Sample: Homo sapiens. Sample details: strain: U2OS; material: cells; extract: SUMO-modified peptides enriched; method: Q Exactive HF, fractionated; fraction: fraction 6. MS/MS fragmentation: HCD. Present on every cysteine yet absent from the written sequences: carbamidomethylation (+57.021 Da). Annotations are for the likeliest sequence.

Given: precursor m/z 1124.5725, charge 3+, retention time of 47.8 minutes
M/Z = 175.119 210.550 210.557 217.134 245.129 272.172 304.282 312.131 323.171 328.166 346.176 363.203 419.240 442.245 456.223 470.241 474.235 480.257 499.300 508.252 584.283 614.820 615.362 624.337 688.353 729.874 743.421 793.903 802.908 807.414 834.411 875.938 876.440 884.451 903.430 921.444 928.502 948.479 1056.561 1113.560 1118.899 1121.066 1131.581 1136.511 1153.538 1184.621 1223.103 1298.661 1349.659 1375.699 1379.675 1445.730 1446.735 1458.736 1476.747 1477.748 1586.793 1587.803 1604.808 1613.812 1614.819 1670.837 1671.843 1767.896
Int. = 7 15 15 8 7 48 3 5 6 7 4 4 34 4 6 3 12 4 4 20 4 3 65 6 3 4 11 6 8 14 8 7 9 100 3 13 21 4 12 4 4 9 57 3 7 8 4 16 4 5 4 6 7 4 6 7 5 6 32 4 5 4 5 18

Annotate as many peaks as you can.
175.119 is y1, 272.172 is y2, 419.240 is y3, 615.362 is y5, 743.421 is y6, 928.502 is y8, 1056.561 is y9, 1184.621 is y10, 1298.661 is y11, 1445.730 is y12, 1613.812 is y14, 807.414 is y14++, 1670.837 is y15, 1767.896 is y16, 884.451 is y16++, 948.479 is y17++, 1121.066 is y20++, 312.131 is b3, 508.252 is b5, 834.411 is b8, 921.444 is b9, 1131.581 is b11, 614.820 is b12++, 1375.699 is b13, 688.353 is b13++, 1476.747 is b14, 1604.808 is b15, 802.908 is b15++, 875.938 is y16-NH3++, 903.430 is b9-H2O, 1113.560 is b11-H2O, 1458.736 is b14-H2O, 729.874 is b14-H2O++, 1586.793 is b15-H2O, 793.903 is b15-H2O++, 480.257 is a5, 1118.899 is precursor-NH3+++, 217.134 is internal-PF-CO, 245.129 is internal-PF, 323.171 is internal-PGPA, 328.166 is internal-PFT-H2O, 346.176 is internal-PFT, 470.241 is internal-PGPAF, 474.235 is internal-PFTQ, 584.283 is internal-PGPAFN, 624.337 is internal-PTQSPL, 876.440 is y16-NH3++ isotope, 1446.735 is y12 isotope, 1477.748 is b14 isotope, 1587.803 is b15-H2O isotope, 1614.819 is y14 isotope, 1671.843 is y15 isotope

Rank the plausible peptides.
{"SSHPVPTQSPLPFTQPGPAFNQQGQQPVFPR": 0.99}

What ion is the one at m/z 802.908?
At m/z 802.908 the ion is b15++, which denotes the first 15 residues (SSHPVPTQSPLPFTQ), charge 2+.

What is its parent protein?
RNA-binding protein 33 (RBM33, Q96EV2), residues 494 to 524.